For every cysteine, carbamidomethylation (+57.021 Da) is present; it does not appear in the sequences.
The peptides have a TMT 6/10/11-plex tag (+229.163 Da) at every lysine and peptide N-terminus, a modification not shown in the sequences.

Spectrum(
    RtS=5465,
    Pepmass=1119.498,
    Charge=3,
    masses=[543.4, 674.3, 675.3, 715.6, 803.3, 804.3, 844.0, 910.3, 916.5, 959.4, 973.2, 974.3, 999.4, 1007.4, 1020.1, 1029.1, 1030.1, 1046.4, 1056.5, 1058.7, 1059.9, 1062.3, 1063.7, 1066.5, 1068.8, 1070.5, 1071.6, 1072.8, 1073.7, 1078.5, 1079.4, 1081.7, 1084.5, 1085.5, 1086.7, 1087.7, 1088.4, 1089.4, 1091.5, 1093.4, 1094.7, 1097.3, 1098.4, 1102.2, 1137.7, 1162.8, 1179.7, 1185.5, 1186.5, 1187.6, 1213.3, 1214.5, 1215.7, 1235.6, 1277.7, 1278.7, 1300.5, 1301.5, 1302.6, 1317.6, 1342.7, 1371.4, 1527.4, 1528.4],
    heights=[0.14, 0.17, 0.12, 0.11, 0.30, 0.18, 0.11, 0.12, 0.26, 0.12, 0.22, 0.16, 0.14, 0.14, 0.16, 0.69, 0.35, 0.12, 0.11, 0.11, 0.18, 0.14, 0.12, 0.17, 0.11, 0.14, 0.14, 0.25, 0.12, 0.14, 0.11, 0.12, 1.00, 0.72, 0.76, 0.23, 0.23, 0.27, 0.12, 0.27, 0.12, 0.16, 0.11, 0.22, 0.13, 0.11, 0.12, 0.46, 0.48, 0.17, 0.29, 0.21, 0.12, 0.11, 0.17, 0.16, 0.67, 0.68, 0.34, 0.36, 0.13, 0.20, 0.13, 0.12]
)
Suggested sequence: LPEWDEWDPEDEEDEEPALEELEQR
Certainty: highly likely
PTMs: only the fixed ones
Formula: C143[13C]4H211N32[15N]O57
Precursor neutral mass: 3355.472 Da
Order taken from the database: L1-W4, D5-E6, P9-E16, P17-A18, E21-R25
Marked peaks:
ion	m/z
y5	674.3
y6	803.3
y7	916.5
y9	1084.5
y17++	1029.1
y18++	1086.7
y19++	1179.7
y21++	1301.5
b6	999.4
b8	1300.5
b19++	1277.7
y9-H2O	1066.5
b7 or b17++	1185.5
y6 isotope	804.3
y9 isotope	1085.5

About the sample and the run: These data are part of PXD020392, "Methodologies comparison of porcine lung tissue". Species sampled: Sus scrofa domesticus. Sample conditions: material: lung tissue; tmt mix: control and hydrogen sulfide inhalation lung samples; fraction: fraction 4. Digestion enzyme: trypsin. Acquired on Orbitrap Fusion Lumos with CID. Fragment masses are of low resolution, good to about 0.5 m/z.